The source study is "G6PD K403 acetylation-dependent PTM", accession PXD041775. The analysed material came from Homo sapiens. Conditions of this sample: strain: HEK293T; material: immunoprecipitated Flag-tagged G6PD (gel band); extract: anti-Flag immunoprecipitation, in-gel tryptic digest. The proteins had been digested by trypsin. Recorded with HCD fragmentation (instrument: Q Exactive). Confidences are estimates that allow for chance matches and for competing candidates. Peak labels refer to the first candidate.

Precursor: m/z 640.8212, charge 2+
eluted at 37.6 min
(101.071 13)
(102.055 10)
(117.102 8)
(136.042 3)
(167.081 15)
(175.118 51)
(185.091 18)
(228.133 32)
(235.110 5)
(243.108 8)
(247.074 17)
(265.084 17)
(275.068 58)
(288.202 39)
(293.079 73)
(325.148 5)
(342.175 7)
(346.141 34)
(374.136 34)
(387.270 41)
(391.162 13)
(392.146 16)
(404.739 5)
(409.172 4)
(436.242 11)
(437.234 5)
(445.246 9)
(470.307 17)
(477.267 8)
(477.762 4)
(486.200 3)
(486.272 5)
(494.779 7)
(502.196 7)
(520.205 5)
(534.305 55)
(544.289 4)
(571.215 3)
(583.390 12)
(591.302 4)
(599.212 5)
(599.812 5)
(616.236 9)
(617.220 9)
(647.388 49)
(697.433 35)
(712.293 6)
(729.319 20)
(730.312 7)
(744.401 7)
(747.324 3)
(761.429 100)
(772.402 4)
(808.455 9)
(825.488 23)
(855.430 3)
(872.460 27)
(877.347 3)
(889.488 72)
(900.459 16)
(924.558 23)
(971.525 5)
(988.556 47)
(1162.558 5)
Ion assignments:
175.118 y1
288.202 y2
387.270 y3
534.305 y4
647.388 y5
761.429 y6
889.488 y7
445.246 y7²⁺
988.556 y8
494.779 y8²⁺
293.079 b2
392.146 b3
520.205 b4
747.324 b6
470.307 y4-CH4SO
583.390 y5-CH4SO
697.433 y6-CH4SO
744.401 y6-NH3
825.488 y7-CH4SO
872.460 y7-NH3
924.558 y8-CH4SO
971.525 y8-NH3
486.272 y8-NH3²⁺
275.068 b2-H2O
374.136 b3-H2O
502.196 b4-H2O
616.236 b5-H2O
617.220 b5-NH3
729.319 b6-H2O
877.347 b7-NH3
102.055 a1
265.084 a2
228.133 VQ internal
243.108 QN internal
342.175 VQN internal
391.162 M[Dioxidation]VQ internal
101.071 imm. Q
Matches: {"EM[Dioxidation]VQNLM[Oxidation]VLR": "90%"}
Mods: dioxidation on M2 and oxidation on M7; Formula: C52H93N15O18S2; Calculated monoisotopic mass: 1279.6264 Da; Precursor error: +1.1 ppm; Cleavages seen: 8 of 9; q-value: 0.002; Protein: Glucose-6-phosphate 1-dehydrogenase (G6PD, P11413); Position in protein: 206-215; Taxon: Homo sapiens